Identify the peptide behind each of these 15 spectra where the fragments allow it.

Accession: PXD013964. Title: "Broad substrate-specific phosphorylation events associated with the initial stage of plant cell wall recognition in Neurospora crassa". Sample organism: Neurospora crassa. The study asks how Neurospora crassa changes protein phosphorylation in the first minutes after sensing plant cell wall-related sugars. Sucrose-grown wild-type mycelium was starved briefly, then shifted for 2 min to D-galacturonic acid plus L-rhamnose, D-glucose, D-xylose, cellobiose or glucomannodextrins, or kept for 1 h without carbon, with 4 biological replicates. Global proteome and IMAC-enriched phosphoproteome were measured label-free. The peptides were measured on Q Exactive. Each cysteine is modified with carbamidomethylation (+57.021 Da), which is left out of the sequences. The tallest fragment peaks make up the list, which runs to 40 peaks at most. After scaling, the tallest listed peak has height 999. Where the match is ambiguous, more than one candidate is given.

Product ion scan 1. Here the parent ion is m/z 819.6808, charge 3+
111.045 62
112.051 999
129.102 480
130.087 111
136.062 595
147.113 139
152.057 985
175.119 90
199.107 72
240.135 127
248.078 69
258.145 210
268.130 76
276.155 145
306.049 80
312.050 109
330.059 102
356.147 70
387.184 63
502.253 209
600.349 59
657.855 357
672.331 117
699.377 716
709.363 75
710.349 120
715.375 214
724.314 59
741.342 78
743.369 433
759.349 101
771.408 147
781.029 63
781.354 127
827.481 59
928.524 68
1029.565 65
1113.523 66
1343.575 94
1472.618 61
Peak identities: none made
Peptide call: no confident match
Measured neutral mass: 2456.021 Da

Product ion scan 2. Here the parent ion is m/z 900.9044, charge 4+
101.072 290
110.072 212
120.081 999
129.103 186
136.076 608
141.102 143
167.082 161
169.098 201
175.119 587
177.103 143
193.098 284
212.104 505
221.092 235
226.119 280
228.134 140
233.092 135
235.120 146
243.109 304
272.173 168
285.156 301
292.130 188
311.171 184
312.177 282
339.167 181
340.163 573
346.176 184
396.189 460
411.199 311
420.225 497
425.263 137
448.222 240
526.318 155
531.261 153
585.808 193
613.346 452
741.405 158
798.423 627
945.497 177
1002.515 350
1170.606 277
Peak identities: none made
Peptide call: no peptide assigned
Measured neutral mass: 3599.588 Da

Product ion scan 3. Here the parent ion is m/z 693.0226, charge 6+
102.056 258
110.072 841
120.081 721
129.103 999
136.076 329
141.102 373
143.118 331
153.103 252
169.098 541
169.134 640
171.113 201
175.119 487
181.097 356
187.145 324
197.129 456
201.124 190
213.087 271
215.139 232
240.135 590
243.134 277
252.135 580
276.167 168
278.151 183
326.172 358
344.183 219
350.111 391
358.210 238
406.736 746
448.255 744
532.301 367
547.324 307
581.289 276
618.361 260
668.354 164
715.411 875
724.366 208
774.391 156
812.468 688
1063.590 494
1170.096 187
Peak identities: none made
Peptide call: unassigned
Measured neutral mass: 4152.092 Da

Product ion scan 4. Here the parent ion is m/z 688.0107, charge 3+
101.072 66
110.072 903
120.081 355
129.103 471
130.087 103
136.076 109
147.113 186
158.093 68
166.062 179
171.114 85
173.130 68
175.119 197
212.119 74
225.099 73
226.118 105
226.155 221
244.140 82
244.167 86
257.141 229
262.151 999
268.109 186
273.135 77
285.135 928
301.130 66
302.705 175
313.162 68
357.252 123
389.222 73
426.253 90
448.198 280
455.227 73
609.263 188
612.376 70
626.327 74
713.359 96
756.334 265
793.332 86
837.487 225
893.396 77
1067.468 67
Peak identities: none made
Peptide call: not identified
Measured neutral mass: 2061.010 Da

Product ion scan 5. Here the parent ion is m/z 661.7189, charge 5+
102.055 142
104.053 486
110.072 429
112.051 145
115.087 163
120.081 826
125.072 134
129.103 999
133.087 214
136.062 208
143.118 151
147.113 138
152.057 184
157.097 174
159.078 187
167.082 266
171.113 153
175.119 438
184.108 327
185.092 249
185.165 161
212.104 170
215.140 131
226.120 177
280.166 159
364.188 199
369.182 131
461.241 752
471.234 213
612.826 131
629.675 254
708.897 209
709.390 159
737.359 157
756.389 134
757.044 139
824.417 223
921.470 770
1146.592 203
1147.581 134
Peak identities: none made
Peptide call: none found
Measured neutral mass: 3303.558 Da

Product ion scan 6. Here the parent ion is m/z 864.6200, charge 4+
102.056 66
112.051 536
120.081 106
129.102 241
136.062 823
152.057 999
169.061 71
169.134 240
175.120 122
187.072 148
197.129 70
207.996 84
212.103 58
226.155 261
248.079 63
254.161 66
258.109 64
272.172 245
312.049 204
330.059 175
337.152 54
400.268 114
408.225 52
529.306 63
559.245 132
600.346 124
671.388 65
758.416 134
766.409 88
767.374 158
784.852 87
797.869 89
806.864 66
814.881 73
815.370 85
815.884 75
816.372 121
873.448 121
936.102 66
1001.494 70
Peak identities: none made
Peptide call: unidentified
Measured neutral mass: 3454.451 Da

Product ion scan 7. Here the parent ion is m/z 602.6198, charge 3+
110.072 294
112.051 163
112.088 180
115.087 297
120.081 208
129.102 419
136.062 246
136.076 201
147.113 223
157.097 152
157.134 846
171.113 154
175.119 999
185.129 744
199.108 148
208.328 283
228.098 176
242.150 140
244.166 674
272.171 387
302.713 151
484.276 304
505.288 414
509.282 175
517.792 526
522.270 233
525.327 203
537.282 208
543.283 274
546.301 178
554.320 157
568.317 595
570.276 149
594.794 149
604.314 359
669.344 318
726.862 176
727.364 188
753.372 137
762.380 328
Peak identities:
y1	175.119
y2	272.171
y4	525.327
b2	185.129
y9-H3PO4²⁺	517.792
y10-H3PO4²⁺	568.317
y12-H3PO4²⁺	669.344
y13-H3PO4²⁺	726.862
y14-H3PO4²⁺	762.380
a2	157.134
int. TP-CO	171.113
int. TP	199.108
immonium R-NH3	112.088
y13-H3PO4²⁺ isotope	727.364
Peptide call: LAADSDTPTELS[Phospho]PRPR (highly likely, 90%) / LAADSDTPT[Phospho]ELSPRPR (less likely, 5%)
The peaks do not settle the modification site.
Formula: C72H121N22O30P
Measured neutral mass: 1804.838 Da

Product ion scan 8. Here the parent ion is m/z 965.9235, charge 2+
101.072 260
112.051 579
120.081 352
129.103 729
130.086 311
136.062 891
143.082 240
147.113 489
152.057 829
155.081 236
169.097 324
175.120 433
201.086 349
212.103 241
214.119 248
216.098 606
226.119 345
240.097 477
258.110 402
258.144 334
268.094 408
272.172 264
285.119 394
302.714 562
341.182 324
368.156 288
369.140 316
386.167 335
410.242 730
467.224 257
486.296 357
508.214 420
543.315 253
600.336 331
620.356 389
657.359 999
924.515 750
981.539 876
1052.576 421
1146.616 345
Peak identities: none made
Peptide call: not identified
Measured neutral mass: 1929.832 Da

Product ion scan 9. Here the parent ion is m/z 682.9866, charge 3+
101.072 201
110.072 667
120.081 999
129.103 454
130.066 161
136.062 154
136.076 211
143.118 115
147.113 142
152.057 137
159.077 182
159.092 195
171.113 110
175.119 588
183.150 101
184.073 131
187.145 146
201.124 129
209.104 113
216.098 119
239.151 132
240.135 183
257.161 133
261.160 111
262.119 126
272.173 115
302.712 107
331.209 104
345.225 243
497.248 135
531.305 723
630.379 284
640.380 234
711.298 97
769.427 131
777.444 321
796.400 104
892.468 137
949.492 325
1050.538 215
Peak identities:
y1	175.119
y3	345.225
y4	531.305
y5	630.379
y6	777.444
y7	892.468
y8	949.492
y9	1050.538
b2	257.161
b2-H2O	239.151
b2-NH3	240.135
b2-H2O²⁺	120.081
a1	101.072
int. AV-CO	143.118
int. GT	159.077
int. AV	171.113
immonium W	159.092
Peptide call: QKTWGTS[Phospho]QTGDFVWAVR (about even, 45%) / QKTWGT[Phospho]SQTGDFVWAVR (less likely, 30%) / QKT[Phospho]WGTSQTGDFVWAVR (less likely, 20%)
The peaks do not settle the modification site.
Measured neutral mass: 2045.938 Da

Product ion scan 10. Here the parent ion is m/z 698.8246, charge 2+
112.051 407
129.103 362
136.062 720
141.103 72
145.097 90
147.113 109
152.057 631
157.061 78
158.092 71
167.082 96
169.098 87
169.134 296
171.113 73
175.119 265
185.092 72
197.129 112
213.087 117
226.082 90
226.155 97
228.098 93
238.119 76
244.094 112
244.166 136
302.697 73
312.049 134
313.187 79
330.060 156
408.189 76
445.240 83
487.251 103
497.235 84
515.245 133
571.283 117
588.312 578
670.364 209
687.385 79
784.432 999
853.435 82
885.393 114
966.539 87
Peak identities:
y1	175.119
y5	588.312
y6	687.385
y7	784.432
y1-NH3	158.092
y5-NH3	571.283
y6-NH3	670.364
y9-H3PO4	966.539
b2-H2O	157.061
b3-H2O	244.094
b6-H3PO4	515.245
Peptide call: SSSAS[Phospho]LPVPTQSR (more likely than not, 75%) / S[Phospho]SSASLPVPTQSR (less likely, 5%) / SS[Phospho]SASLPVPTQSR (less likely, 5%)
The peaks do not settle the modification site.
Measured neutral mass: 1395.635 Da

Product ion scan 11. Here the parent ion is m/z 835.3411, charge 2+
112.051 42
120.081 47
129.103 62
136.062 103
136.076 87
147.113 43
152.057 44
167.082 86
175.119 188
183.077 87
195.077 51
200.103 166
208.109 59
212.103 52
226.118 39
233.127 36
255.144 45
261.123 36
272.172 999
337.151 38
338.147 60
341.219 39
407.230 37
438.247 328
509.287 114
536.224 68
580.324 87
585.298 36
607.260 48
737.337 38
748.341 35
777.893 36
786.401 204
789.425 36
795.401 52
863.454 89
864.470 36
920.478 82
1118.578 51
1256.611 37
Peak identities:
y1	175.119
y2	272.172
y4	536.224
y5	607.260
b2	200.103
y2-NH3	255.144
y4-H3PO4	438.247
y5-H3PO4	509.287
y6-H3PO4	580.324
y8-H3PO4	863.454
y9-H3PO4	920.478
y11-H3PO4	1118.578
b2-NH3	183.077
y8-H3PO4 isotope	864.470
Peptide call: AQSS[Phospho]PTGPWAAPS[Phospho]PR (more likely than not, 80%) / AQS[Phospho]SPTGPWAAPS[Phospho]PR (less likely, 20%)
The peaks do not settle the modification site.
Measured neutral mass: 1668.668 Da

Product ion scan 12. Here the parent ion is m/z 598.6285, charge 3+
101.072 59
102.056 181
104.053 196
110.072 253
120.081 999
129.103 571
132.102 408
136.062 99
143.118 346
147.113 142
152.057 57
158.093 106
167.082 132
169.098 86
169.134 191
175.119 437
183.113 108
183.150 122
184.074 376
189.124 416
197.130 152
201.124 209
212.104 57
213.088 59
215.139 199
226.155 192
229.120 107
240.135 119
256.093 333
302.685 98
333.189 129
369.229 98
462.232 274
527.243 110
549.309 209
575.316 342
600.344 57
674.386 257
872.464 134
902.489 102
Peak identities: none made
Peptide call: no peptide assigned
Measured neutral mass: 1792.864 Da

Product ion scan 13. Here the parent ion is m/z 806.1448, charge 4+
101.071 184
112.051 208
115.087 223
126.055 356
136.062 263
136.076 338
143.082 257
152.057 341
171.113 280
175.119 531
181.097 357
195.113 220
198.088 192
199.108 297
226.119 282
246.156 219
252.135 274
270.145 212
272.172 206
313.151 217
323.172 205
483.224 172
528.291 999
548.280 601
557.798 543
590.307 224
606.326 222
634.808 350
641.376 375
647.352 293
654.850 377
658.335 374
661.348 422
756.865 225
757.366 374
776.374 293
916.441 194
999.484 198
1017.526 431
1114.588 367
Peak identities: none made
Peptide call: no confident match
Measured neutral mass: 3220.550 Da

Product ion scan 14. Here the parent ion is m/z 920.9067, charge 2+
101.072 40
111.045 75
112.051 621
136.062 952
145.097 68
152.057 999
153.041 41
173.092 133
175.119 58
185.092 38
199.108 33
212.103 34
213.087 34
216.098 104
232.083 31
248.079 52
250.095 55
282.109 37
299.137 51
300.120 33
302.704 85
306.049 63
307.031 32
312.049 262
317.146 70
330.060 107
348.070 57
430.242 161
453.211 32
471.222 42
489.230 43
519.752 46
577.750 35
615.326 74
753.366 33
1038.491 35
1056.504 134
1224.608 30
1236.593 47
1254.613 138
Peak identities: none made
Peptide call: no reliable match
Measured neutral mass: 1839.799 Da

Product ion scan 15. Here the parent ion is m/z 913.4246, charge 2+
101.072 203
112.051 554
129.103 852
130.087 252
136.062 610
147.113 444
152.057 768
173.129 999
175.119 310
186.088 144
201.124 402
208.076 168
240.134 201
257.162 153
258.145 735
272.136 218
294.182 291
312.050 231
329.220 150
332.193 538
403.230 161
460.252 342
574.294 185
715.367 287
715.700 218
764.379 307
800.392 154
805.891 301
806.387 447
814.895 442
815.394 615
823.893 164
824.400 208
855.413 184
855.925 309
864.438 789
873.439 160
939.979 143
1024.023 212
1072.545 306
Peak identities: none made
Peptide call: no confident match
Measured neutral mass: 1824.835 Da